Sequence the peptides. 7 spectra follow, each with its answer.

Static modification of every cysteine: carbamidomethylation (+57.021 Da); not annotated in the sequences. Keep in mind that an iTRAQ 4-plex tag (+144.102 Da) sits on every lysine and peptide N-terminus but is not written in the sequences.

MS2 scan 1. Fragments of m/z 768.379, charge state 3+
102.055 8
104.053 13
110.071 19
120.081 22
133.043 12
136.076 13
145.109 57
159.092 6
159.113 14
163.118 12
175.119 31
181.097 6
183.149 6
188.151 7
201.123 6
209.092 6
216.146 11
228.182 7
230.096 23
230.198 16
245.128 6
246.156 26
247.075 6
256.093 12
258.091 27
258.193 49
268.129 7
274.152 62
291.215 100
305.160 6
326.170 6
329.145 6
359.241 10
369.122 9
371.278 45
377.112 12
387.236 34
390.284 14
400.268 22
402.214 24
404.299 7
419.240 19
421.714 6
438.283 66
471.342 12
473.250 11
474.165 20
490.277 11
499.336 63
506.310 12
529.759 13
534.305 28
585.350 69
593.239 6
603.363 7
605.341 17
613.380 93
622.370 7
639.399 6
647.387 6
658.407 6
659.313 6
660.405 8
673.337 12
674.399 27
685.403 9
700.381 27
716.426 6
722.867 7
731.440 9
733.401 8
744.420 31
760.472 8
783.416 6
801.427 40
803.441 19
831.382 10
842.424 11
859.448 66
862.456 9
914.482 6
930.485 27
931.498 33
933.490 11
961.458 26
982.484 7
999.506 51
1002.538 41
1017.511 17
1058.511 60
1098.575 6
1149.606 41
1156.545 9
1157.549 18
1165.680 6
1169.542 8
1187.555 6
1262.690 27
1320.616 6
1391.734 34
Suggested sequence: LIQNMDASVEPCTDFFK
Reliability: very strong
Elemental formula: C96[13C]6H159N23[15N]2O31S2 | Share of listed intensity explained: 55% | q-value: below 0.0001
Fragment assignments:
m/z 102.06: Imm-E
m/z 104.05: Imm-M
m/z 120.08: Imm-F
m/z 133.04: Imm-C(cam)
m/z 145.11: tag ion
m/z 230.10: internal PC-28
m/z 230.20: a(1)
m/z 247.08: internal MD
m/z 258.09: internal PC
m/z 258.19: b(1)
m/z 291.22: y(1)
m/z 326.17: internal VEP
m/z 371.28: b(2)
m/z 377.11: internal CTD
m/z 438.28: y(2)
m/z 471.34: a(3)
m/z 474.17: internal PCTD
m/z 499.34: b(3)
m/z 529.76: y(7)^2
m/z 585.35: y(3)
m/z 613.38: b(4)
m/z 700.38: y(4)
m/z 716.43: a(5)
m/z 744.42: b(5)
m/z 783.42: y(5)-18
m/z 801.43: y(5)
m/z 842.42: b(6)-17
m/z 859.45: b(6)
m/z 930.49: b(7)
m/z 961.46: y(6)
m/z 999.51: b(8)-18
m/z 1017.51: b(8)
m/z 1058.51: y(7)
m/z 1098.58: b(9)-18
m/z 1169.54: y(8)-18
m/z 1187.56: y(8)

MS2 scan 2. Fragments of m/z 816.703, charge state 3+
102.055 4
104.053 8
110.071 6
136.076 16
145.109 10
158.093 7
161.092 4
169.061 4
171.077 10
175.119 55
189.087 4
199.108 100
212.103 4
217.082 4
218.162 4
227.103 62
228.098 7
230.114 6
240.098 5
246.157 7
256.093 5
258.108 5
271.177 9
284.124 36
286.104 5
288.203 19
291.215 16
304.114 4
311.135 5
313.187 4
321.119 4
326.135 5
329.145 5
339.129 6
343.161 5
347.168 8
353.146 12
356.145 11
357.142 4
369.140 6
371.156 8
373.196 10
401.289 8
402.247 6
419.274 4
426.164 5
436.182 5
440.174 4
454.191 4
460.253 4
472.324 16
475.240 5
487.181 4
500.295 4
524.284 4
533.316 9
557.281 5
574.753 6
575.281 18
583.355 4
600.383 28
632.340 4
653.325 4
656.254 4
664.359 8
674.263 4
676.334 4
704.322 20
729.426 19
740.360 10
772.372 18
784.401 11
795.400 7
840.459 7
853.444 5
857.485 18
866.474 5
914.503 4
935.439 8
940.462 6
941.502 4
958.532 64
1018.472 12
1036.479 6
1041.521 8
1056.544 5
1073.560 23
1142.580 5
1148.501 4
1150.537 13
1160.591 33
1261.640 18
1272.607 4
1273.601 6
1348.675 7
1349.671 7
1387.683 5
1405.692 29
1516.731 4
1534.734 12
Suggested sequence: NNPSTNYTMMPEEMMNQK
Reliability: strong
Elemental formula: C95[13C]6H162N26[15N]2O34S4 | Share of listed intensity explained: 15% | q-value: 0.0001
Fragment assignments:
m/z 102.06: Imm-E
m/z 104.05: Imm-M
m/z 136.08: Imm-Y
m/z 145.11: tag ion
m/z 291.22: y(1)
m/z 373.20: b(2)
m/z 402.25: y(2)-17
m/z 419.27: y(2)
m/z 533.32: y(3)
m/z 557.28: b(4)
m/z 664.36: y(4)
m/z 772.37: b(6)
m/z 795.40: y(5)
m/z 935.44: b(7)
m/z 1018.47: b(8)-18
m/z 1036.48: b(8)
m/z 1150.54: y(8)

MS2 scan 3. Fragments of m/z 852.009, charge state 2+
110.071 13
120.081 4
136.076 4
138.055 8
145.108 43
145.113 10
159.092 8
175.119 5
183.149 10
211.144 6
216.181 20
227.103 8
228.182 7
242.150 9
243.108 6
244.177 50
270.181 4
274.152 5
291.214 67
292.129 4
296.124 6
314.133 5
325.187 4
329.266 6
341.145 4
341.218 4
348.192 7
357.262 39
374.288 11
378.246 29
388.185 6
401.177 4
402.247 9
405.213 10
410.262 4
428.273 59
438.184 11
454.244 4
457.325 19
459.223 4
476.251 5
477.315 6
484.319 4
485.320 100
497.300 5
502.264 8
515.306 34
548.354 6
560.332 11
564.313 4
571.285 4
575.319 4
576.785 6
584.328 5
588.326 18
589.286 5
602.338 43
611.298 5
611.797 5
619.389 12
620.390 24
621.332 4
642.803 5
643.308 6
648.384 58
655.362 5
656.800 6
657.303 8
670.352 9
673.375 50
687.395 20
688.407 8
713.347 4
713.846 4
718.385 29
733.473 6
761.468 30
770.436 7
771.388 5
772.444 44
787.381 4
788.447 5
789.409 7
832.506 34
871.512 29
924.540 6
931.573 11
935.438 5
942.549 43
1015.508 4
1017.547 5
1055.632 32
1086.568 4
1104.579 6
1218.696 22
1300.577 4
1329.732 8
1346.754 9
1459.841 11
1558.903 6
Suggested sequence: VIQYLAVVASSHK
Reliability: very strong
Elemental formula: C73[13C]6H131N19[15N]2O20 | Share of listed intensity explained: 69% | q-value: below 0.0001
Fragment assignments:
m/z 110.07: Imm-H
m/z 136.08: Imm-Y
m/z 145.11: tag ion
m/z 216.18: a(1)
m/z 242.15: internal IQ
m/z 244.18: b(1)
m/z 270.18: internal AVV
m/z 291.21: y(1)
m/z 292.13: internal QY
m/z 329.27: a(2)
m/z 341.22: internal AVVA
m/z 348.19: internal YLA
m/z 357.26: b(2)
m/z 405.21: internal IQY
m/z 410.26: y(2)-18
m/z 428.27: y(2)
m/z 457.33: a(3)
m/z 476.25: internal QYLA
m/z 485.32: b(3)
m/z 497.30: y(3)-18
m/z 515.31: y(3)
m/z 584.33: y(4)-18
m/z 602.34: y(4)
m/z 620.39: a(4)
m/z 648.38: b(4)
m/z 655.36: y(5)-18
m/z 673.38: y(5)
m/z 733.47: a(5)
m/z 761.47: b(5)
m/z 772.44: y(6)
m/z 832.51: b(6)
m/z 871.51: y(7)
m/z 924.54: y(8)-18
m/z 931.57: b(7)
m/z 942.55: y(8)
m/z 1055.63: y(9)
m/z 1218.70: y(10)
m/z 1329.73: y(11)-17
m/z 1346.75: y(11)
m/z 1459.84: y(12)

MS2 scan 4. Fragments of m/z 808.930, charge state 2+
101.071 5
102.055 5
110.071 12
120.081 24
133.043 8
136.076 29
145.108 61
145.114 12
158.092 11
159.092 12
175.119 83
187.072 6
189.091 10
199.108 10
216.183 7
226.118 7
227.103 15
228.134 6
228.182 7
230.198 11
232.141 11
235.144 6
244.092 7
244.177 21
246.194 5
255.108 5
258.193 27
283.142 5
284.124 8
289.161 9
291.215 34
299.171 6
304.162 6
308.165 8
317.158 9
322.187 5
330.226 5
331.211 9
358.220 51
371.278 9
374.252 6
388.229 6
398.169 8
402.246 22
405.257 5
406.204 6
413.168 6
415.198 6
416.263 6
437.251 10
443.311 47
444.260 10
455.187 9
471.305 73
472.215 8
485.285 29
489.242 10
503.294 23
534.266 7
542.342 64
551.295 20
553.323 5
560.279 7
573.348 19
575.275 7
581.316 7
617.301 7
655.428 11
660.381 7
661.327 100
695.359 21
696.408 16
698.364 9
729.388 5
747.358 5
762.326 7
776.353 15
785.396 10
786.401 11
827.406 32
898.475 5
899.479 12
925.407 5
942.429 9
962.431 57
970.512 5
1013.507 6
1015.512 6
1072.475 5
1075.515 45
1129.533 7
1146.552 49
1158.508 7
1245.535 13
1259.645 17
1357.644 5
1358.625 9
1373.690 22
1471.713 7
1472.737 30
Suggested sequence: VNLAIWDTAGQER
Reliability: very strong
Elemental formula: C68[13C]3H113N20[15N]O22 | Share of listed intensity explained: 51% | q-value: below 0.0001
Fragment assignments:
m/z 101.07: Imm-Q
m/z 102.06: Imm-E
m/z 145.11: tag ion
m/z 158.09: y(1)-17
m/z 159.09: Imm-W
m/z 175.12: y(1)
m/z 216.18: a(1)
m/z 228.13: internal NL
m/z 244.18: b(1)
m/z 299.17: internal NLA
m/z 304.16: y(2)
m/z 330.23: a(2)
m/z 358.22: b(2)
m/z 415.20: y(3)-17
m/z 443.31: a(3)
m/z 471.31: b(3)
m/z 472.22: y(4)-17
m/z 489.24: y(4)
m/z 542.34: b(4)
m/z 560.28: y(5)
m/z 655.43: b(5)
m/z 661.33: y(6)
m/z 776.35: y(7)
m/z 962.43: y(8)
m/z 1075.52: y(9)
m/z 1129.53: y(10)-17
m/z 1146.55: y(10)
m/z 1259.65: y(11)
m/z 1373.69: y(12)

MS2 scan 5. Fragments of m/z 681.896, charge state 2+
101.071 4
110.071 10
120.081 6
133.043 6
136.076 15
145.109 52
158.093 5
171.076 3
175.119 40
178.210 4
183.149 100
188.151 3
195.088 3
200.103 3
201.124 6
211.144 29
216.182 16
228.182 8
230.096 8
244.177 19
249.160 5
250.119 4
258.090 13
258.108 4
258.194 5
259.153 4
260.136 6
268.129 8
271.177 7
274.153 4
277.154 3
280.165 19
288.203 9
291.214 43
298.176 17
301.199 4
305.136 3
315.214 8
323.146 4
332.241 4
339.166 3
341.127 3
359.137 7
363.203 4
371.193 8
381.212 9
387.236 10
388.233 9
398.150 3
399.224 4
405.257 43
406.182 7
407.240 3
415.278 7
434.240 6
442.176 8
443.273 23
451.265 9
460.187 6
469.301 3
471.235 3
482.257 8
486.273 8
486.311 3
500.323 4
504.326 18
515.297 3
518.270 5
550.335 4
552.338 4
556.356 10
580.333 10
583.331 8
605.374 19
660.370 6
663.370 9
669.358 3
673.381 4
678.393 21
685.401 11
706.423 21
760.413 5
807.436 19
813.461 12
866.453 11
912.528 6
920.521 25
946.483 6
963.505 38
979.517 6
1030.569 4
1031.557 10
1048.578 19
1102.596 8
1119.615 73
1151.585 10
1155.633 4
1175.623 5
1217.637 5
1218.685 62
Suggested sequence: VAQLEQVYIR
Reliability: very strong
Elemental formula: C59[13C]3H103N16[15N]O17 | Share of listed intensity explained: 38% | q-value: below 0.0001
Fragment assignments:
m/z 101.07: Imm-Q
m/z 136.08: Imm-Y
m/z 145.11: tag ion
m/z 158.09: y(1)-17
m/z 175.12: y(1)
m/z 216.18: a(1)
m/z 244.18: b(1)
m/z 271.18: y(2)-17
m/z 288.20: y(2)
m/z 315.21: b(2)
m/z 371.19: internal QLE
m/z 415.28: a(3)
m/z 434.24: y(3)-17
m/z 443.27: b(3)
m/z 451.27: y(3)
m/z 550.34: y(4)
m/z 556.36: b(4)
m/z 673.38: parent-17^2
m/z 678.39: y(5)
m/z 685.40: b(5)
m/z 807.44: y(6)
m/z 813.46: b(6)
m/z 912.53: b(7)
m/z 920.52: y(7)
m/z 1030.57: y(8)-18
m/z 1031.56: y(8)-17
m/z 1048.58: y(8)
m/z 1102.60: y(9)-17
m/z 1119.62: y(9)

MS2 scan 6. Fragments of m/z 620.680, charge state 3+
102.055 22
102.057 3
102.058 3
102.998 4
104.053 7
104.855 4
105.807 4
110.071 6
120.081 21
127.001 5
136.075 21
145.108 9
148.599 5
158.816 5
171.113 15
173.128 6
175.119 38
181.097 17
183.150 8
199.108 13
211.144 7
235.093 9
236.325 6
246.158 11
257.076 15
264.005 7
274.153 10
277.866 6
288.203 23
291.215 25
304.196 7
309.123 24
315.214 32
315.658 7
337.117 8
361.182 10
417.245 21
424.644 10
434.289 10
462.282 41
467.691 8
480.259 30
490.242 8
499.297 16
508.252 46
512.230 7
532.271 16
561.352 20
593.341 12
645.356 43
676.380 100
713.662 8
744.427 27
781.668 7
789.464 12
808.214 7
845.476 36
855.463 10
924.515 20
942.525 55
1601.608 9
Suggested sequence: AVFVDLEPTVIDEIR
Reliability: very strong
Elemental formula: C82[13C]3H138N19[15N]O26 | Share of listed intensity explained: 59% | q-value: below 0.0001
Fragment assignments:
m/z 102.06: Imm-E
m/z 120.08: Imm-F
m/z 145.11: tag ion
m/z 171.11: internal PT-28
m/z 175.12: y(1)
m/z 181.10: internal PT-18
m/z 199.11: internal PT
m/z 288.20: y(2)
m/z 315.21: b(2)
m/z 417.25: y(3)
m/z 434.29: a(3)
m/z 462.28: b(3)
m/z 532.27: y(4)
m/z 561.35: b(4)
m/z 645.36: y(5)
m/z 676.38: b(5)
m/z 744.43: y(6)
m/z 789.46: b(6)
m/z 845.48: y(7)
m/z 924.52: y(8)-18
m/z 942.53: y(8)

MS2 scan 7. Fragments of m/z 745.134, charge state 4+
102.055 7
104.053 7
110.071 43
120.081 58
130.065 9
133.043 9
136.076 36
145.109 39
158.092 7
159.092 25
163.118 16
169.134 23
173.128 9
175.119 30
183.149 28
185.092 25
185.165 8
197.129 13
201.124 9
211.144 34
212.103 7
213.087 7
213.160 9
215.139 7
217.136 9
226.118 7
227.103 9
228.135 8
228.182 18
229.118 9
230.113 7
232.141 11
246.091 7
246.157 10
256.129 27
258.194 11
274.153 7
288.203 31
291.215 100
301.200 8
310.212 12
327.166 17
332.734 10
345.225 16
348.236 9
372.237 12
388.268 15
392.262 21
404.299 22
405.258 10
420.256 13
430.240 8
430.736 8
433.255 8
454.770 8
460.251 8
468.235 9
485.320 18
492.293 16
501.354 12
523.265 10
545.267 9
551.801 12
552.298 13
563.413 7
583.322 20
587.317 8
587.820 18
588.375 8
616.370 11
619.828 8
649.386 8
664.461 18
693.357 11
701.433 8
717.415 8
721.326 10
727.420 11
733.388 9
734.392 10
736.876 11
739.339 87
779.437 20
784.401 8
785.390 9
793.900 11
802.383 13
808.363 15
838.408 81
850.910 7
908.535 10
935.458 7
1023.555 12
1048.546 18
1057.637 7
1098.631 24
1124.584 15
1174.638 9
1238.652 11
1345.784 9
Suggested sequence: TYNTDVPLVLMNSFNTDEDTKK
Reliability: very strong
Elemental formula: C122[13C]9H209N30[15N]3O43S | Share of listed intensity explained: 39% | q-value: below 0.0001
Fragment assignments:
m/z 102.06: Imm-E
m/z 104.05: Imm-M
m/z 120.08: Imm-F
m/z 136.08: Imm-Y
m/z 145.11: tag ion
m/z 246.16: b(1)
m/z 291.22: y(1)
m/z 310.21: internal VPL
m/z 332.73: y(3)^2
m/z 454.77: y(5)^2
m/z 523.27: b(3)
m/z 563.41: y(2)
m/z 619.83: y(8)^2
m/z 664.46: y(3)
m/z 693.36: y(9)^2
m/z 721.33: b(5)-18
m/z 736.88: y(10)^2
m/z 739.34: b(5)
m/z 785.39: y(11)-17^2
m/z 793.90: y(11)^2
m/z 838.41: b(6)
m/z 850.91: y(12)-17^2
m/z 908.54: y(5)
m/z 935.46: b(7)
m/z 1023.56: y(6)
m/z 1048.55: b(8)
m/z 1238.65: y(8)

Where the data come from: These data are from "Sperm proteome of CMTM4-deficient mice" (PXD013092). The sample derives from Mus musculus. Cmtm4 knockout mice made by CRISPR-Cas9 show male infertility. Sperm proteins from pooled knockout and wild-type mice were compared by iTRAQ-labelled quantitative proteomics. Recorded for this sample: material: sperm; itraq mix: Cmtm4 knockout and wild type. Cleavage enzyme: trypsin. Source instrument: Q Exactive.